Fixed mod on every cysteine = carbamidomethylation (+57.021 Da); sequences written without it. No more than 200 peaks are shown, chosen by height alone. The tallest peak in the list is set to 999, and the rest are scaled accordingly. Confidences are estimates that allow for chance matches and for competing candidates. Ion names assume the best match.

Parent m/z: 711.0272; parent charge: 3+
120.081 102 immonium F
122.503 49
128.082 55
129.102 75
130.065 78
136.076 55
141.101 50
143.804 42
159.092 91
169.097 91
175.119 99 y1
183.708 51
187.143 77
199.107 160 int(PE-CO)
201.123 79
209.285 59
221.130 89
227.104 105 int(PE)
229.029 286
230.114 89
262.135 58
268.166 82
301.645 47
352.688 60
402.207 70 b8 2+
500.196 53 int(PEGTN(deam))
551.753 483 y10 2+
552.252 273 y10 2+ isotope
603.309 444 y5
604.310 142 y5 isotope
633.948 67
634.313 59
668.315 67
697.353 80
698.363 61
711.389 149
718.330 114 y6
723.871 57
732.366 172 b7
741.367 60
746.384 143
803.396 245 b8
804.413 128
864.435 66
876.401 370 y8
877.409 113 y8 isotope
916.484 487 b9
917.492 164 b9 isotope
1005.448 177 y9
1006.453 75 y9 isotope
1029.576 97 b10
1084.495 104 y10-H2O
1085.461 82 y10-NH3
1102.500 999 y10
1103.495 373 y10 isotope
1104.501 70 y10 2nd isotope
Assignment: AVGKDNFALIPEGTN(deam)GIEER (probable)
Mass error: +0.2 ppm; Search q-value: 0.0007; Protein: Dihydropyrimidinase-related protein 4 (DPYSL4, O14531); Residues whose order the peaks leave open: A1-F7, G13-T14, G16-E19

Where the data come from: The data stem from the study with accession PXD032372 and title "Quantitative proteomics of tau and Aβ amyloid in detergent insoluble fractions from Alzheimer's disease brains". Species: Homo sapiens. The sample: material: frontal cortex; clinical group: Alzheimer's disease. Proteins were digested with trypsin. For these measurements the instrument was Orbitrap Eclipse and fragmentation was done by HCD.